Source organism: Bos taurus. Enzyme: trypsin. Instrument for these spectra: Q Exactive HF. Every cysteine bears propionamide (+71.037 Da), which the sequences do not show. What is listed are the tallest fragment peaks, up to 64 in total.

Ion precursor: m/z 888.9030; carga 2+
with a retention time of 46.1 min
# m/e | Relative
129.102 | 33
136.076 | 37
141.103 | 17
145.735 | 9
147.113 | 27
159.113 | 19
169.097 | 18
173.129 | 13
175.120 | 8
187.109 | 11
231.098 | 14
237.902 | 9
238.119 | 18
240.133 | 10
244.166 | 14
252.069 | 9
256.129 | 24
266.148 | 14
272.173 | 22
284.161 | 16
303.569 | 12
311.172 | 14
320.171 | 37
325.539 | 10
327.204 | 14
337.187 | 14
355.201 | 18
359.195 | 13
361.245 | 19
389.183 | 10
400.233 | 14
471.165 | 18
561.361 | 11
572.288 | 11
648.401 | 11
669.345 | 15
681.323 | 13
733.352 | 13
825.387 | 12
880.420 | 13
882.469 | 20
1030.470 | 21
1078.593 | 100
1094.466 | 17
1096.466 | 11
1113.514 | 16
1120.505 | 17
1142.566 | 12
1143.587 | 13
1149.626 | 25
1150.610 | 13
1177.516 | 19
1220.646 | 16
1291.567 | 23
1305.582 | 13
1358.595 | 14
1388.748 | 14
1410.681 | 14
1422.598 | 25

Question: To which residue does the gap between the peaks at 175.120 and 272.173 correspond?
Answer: Gap: 97.053 | Match: proline (P) | Residue mass: 97.053

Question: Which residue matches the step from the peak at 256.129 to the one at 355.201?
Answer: The difference is 99.072, which corresponds to valine (V), residue mass 99.068.

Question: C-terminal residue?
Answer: Arginine [R].

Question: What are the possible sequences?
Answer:
  APSVMNGGAQMWM[Oxidation]QPR, 0.90
  APSVMNGGAQM[Oxidation]WMQPR, 0.10
The site of the modification is ambiguous.

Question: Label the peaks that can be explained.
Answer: 175.12 -> y1, 272.17 -> y2, 400.23 -> y3, 733.35 -> y5, 1120.51 -> y9, 1177.52 -> y10, 1291.57 -> y11, 1422.60 -> y12, 169.10 -> b2, 256.13 -> b3, 355.20 -> b4, 669.35 -> y5-CH4SO, 238.12 -> b3-H2O, 337.19 -> b4-H2O, 141.10 -> a2, 327.20 -> a4, 284.16 -> internal-PSV
Apparently also in the isolation window: TEASPAAAPVPVAEDVPR, charge 2, m/z 888.96; its peaks: 231.10 -> b2, 882.47 -> y8, 1078.59 -> y10, 1149.63 -> y11, 1388.75 -> y14